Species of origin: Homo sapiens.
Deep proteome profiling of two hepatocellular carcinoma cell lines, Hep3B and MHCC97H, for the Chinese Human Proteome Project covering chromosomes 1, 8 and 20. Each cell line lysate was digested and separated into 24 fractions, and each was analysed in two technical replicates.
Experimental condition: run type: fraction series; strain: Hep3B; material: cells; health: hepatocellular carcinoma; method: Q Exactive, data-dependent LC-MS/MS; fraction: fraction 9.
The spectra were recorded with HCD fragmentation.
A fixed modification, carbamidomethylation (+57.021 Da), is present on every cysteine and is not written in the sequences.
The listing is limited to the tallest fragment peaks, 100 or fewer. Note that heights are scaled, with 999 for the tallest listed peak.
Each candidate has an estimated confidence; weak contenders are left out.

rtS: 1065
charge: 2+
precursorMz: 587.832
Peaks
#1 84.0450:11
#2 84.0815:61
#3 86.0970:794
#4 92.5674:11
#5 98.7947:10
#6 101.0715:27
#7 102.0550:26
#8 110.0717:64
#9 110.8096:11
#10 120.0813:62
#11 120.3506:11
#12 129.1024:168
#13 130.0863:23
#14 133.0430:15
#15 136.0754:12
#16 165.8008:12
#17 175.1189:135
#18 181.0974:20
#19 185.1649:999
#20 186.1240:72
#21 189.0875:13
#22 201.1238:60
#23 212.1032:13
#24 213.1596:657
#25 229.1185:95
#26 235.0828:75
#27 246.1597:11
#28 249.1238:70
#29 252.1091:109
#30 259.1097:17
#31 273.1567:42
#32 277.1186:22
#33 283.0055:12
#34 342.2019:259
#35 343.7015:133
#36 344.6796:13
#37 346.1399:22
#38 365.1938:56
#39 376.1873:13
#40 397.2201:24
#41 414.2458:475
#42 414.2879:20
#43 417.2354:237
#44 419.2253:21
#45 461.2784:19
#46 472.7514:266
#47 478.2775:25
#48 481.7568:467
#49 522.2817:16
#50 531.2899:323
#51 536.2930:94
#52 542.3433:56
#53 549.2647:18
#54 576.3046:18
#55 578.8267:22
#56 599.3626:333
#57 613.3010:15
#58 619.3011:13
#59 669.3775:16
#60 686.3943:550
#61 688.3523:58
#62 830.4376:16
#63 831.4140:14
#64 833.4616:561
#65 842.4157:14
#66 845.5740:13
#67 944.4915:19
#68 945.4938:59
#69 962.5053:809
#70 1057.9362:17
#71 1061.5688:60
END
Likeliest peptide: IVEFSGKPAAR
Conf.: 0.99
Alternative assignments: none close
Modifications: none
Formula: C53H87N15O15
Theoretical neutral mass: 1173.6506 Da
Matched intensity: 87%
Bond coverage: 8 of 10
From protein: Non-POU domain-containing octamer-binding protein (NONO, Q15233)
Neutral mass: 1173.649 Da
Order taken from the database: P8-A10
Fragment annotation: 185.1649 (a2) | 962.5053 (y9) | 86.0970 (Imm-L/I) | 213.1596 (b2) | 833.4616 (y8) | 686.3943 (y7) | 414.2458 (y4) | 481.7568 (y9++) | 599.3626 (y6) | 531.2899 (y10++) | 472.7514 (y9-H2O++) | 342.2019 (b3) | 417.2354 (y8++) | 175.1189 (y1) | 343.7015 (y7++) | 229.1185 (int VE) | 186.1240 (int GK) | 249.1238 (int EF-CO) | 120.0813 (Imm-F) | 84.0815 (Imm-K-NH3) | 201.1238 (int VE-CO) | 1061.5688 (y10) | 542.3433 (y5) | 273.1567 (int SGK) | 102.0550 (Imm-E) | 397.2201 (y4-NH3) | 578.8267 (precursor-H2O++) | 277.1186 (int EF) | 944.4915 (y9-H2O) | 576.3046 (b5) | 259.1097 (int EF-H2O) | 522.2817 (y10-H2O++) | 376.1873 (int VEF) | 84.0450 (Imm-E-H2O)